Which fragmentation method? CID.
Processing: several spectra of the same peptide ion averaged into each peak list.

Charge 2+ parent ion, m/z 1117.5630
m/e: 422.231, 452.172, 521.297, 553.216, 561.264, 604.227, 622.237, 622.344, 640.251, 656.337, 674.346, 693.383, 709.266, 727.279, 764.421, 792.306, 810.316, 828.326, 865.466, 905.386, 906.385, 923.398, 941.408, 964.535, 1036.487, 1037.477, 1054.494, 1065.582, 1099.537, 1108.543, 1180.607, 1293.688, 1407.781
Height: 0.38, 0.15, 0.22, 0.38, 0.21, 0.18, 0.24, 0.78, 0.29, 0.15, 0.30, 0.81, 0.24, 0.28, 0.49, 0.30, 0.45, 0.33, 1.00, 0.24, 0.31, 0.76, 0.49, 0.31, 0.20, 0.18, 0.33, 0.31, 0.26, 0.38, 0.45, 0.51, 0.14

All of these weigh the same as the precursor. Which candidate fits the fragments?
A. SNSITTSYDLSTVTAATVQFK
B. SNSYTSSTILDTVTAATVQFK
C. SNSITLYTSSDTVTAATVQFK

B, sequence SNSYTSSTILDTVTAATVQFK.

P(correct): 99%
Assignments: 422.231 y3 | 452.172 b4 | 521.297 y4 | 553.216 b5 | 622.237 b6-H2O | 622.344 y5 | 640.251 b6 | 693.383 y6 | 709.266 b7-H2O | 727.279 b7 | 764.421 y7 | 810.316 b8-H2O | 828.326 b8 | 865.466 y8 | 923.398 b9-H2O | 941.408 b9 | 964.535 y9 | 1036.487 b10-H2O | 1037.477 b10-H2O isotope | 1054.494 b10 | 1065.582 y10 | 1108.543 prec-H2O^2+ | 1180.607 y11 | 1293.688 y12